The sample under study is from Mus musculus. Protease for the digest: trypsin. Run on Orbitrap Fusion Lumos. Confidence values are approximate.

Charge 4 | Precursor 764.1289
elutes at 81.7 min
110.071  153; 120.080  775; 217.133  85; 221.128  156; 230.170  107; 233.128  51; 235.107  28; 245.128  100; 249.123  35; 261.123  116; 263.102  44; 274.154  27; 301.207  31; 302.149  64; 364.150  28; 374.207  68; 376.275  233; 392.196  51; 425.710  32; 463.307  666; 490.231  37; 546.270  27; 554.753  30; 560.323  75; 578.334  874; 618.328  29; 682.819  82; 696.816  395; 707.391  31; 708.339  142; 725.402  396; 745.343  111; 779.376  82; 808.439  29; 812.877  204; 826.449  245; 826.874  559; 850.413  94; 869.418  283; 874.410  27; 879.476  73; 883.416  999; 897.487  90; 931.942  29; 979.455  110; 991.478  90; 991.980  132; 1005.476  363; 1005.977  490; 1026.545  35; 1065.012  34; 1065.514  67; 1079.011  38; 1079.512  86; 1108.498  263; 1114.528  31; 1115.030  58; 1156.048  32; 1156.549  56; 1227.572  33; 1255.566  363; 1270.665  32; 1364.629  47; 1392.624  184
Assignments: y1 376.275; y2 463.307; y3 578.334; y4 725.402; y5 826.449; y6 897.487; b1 301.207; b4 708.339; b5 779.376; b6 850.413; b7 979.455; b8 1108.498; b9 1255.566; b10 1392.624; b10++ 696.816; b11++ 745.343; b12++ 826.874; b13++ 883.416; b14++ 931.942; b15++ 1005.476; b16++ 1079.011; b17++ 1114.528; y3-H2O 560.323; y4-H2O 707.391; y5-H2O 808.439; y6-H2O 879.476; y7-H2O 1026.545; y9-H2O 1270.665; b13-H2O++ 874.410; b18-H2O++ 1156.048; a9 1227.572; a10 1364.629; internal PF-CO 217.133; internal TF-CO 221.128; internal PY-CO 233.128; internal FD-CO 235.107; internal PF 245.128; internal TF 249.123; internal PY 261.123; internal FD 263.102; internal TFD 364.150; internal PYI 374.207; internal PFF 392.196; internal PYIPF 618.328; immonium H 110.071; immonium F 120.080; intact tag 230.170; b15++ iso1 1005.977; b16++ iso1 1079.512; b17++ iso1 1115.030; b18-H2O++ iso1 1156.549
Candidate: [+229.1629]-AYEDAAEEFHPYIPFFATFDSK[+229.1629], probability 99%
Elemental formula: C140[13C]8H203N27[15N]2O41
Mass error: -1.2 ppm
Matched intensity: 89%
Cleavages seen: 19 of 21
Organism: Mus musculus
Neutral mass: 3052.486 Da